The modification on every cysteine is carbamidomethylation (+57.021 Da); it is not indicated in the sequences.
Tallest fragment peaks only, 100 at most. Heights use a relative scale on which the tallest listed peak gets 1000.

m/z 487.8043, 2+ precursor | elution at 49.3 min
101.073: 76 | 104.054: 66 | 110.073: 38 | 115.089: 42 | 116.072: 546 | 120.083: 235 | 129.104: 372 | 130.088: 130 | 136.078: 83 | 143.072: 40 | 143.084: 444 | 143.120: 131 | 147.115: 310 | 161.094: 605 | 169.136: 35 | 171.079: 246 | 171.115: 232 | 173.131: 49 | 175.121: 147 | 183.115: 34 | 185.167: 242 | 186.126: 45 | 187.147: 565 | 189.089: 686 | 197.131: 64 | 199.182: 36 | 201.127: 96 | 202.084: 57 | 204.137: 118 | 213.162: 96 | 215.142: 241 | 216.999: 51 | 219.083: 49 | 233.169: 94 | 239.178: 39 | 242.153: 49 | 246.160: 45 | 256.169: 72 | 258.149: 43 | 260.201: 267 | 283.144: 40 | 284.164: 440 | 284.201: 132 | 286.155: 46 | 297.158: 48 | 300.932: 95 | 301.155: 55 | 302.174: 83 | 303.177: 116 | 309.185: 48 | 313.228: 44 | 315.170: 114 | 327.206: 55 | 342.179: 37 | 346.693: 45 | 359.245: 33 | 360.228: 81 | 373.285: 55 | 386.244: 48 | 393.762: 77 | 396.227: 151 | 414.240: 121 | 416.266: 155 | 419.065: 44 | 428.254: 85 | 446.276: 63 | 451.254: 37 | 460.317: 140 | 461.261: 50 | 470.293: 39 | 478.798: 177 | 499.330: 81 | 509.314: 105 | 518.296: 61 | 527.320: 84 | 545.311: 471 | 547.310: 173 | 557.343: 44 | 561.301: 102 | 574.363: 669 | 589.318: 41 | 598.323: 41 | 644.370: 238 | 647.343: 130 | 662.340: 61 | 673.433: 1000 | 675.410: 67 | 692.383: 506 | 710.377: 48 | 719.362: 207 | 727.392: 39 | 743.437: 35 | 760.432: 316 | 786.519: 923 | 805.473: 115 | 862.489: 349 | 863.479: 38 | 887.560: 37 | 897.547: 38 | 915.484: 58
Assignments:
- y1 +K, 147.12
- y2 +L, 260.20
- y3 +I, 373.29
- y4 +S, 460.32
- y5 +N, 574.36
- y6 +V, 673.43
- y7 +L, 786.52
- y7++, 393.76
- y8 +T, 887.56
- b2 +ST, 189.09
- b3 +L, 302.17
- y1-H2O, 129.10
- y1-NH3, 130.09
- b2-H2O, 171.08
- b3-H2O, 284.16
- a2, 161.09
- parent-H2O++, 478.80
- internal VNS-H2O, 283.14
- internal NSI-H2O, 297.16
- internal VNS, 301.16
- internal NSI, 315.17
- internal LVN, 327.21
- internal LVNS, 414.24
- internal TLVN, 428.25
Proposed peptide: STLVNSILK
Conf.: very high, 99%
PTMs: none
Precursor error: +13.6 ppm
Share of listed intensity explained: 43%
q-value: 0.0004
Observed mass: 973.594 Da
Order taken from the database: none

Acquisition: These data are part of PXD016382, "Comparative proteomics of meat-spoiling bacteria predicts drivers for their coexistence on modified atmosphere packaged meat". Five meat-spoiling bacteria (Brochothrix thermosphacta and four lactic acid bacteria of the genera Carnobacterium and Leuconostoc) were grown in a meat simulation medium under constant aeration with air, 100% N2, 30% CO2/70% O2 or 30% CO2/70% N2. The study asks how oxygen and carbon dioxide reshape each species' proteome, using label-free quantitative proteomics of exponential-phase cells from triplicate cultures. Recorded for this sample: material: bacterial cells; medium: meat simulation medium; time: exponential growth phase. Proteins were proteolysed with trypsin. Setup: Q Exactive HF-X, HCD.